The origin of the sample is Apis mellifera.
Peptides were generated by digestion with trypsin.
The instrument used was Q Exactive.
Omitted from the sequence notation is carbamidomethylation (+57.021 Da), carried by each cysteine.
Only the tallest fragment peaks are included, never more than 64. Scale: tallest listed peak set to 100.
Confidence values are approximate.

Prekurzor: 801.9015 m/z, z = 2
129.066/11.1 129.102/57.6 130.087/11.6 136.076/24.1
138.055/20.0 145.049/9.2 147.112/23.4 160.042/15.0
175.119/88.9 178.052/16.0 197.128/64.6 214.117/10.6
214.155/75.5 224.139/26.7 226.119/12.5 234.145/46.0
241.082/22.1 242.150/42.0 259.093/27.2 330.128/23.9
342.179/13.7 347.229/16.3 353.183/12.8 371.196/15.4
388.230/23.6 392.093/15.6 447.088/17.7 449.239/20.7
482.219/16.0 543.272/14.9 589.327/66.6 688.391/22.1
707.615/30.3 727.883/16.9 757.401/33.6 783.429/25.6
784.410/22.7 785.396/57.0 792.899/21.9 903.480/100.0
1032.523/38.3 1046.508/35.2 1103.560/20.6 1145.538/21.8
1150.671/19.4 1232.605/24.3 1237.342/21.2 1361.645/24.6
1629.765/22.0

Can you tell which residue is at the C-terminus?
K, that is, lysine.

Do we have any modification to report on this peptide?
No reportable modification.

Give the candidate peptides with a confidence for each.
{"QLEEAESQVNQLSK": "near certain"}

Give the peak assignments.
129.102: y1-18, 130.087: y1-17, 147.112: y1, 214.117: int VN, 214.155: a2, 224.139: b2-18, 234.145: y2, 241.082: int EE-18, 242.150: b2, 259.093: int EE, 330.128: int EEA, 347.229: y3, 353.183: b3-18, 371.196: b3, 482.219: b4-18, 543.272: y10-18^2+, 589.327: y5, 688.391: y6, 792.899: precursor-18^2+, 903.480: y8, 1032.523: y9, 1103.560: y10, 1232.605: y11, 1361.645: y12

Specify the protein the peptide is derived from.
Myosin heavy chain, muscle isoform X13 (LOC409843, A0A7M7IMM0), residues 1294 to 1307.

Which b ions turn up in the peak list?
b2 and b3.

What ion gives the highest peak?
m/z 903.480 is identified as y8, representing the last 8 residues (SQVNQLSK), charge 1+.

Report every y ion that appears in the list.
y1, y2, y3, y5, y6, y8, y9, y10, y11 and y12.